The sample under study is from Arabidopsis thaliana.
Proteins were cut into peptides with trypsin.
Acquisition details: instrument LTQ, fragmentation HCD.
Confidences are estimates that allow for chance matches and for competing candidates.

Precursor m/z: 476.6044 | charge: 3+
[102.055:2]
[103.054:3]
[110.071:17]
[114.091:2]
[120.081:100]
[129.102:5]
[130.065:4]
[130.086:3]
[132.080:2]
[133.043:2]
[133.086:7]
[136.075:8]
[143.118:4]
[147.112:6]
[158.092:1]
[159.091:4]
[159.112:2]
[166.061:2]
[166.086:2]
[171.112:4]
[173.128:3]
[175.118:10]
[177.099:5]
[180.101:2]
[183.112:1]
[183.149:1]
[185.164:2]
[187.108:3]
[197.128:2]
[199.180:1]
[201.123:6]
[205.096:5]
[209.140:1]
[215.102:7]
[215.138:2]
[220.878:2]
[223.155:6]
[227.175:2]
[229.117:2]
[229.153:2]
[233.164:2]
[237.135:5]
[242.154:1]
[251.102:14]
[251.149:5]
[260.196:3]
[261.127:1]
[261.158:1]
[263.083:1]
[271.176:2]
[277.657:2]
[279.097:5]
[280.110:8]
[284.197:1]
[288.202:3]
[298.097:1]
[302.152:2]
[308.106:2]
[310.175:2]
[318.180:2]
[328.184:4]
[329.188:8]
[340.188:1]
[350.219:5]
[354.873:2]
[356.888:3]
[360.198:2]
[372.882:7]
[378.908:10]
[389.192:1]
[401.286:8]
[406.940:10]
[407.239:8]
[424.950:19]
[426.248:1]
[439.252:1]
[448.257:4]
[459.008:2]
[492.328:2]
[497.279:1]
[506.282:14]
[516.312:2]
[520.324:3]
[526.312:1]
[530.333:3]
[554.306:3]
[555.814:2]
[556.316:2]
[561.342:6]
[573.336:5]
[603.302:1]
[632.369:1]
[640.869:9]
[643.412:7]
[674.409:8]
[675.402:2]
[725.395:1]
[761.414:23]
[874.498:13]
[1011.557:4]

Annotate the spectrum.
175.118 -> y1 +R, 288.202 -> y2 +L, 401.286 -> y3 +L, 516.312 -> y4 +D, 573.336 -> y5 +G, 761.414 -> y7 +ST, 874.498 -> y8 +I, 1011.557 -> y9 +H, 506.282 -> y9^2, 555.814 -> y10^2 +V, 640.869 -> y12^2 +GL, 205.096 -> b2 +FG, 318.180 -> b3 +L, 554.306 -> b5 +VH, 277.657 -> b5^2, 158.092 -> y1-17, 271.176 -> y2-17, 497.279 -> y9-18^2, 177.099 -> a2, 526.312 -> a5, 143.118 -> internal-GL-28, 171.112 -> internal-GL, 173.128 -> internal-IS-28, 183.112 -> internal-IS-18, 199.180 -> internal-LL-28, 201.123 -> internal-IS, 209.140 -> internal-VH-28, 223.155 -> internal-HI-28, 227.175 -> internal-LL, 229.117 -> internal-DL, 237.135 -> internal-VH, 251.149 -> internal-HI, 350.219 -> internal-LVH, 407.239 -> internal-GLVH, 110.071 -> H immonium, 120.081 -> F immonium, 556.316 -> y10^2+i

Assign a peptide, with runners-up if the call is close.
1. FGLVHISTGDLLR, 99%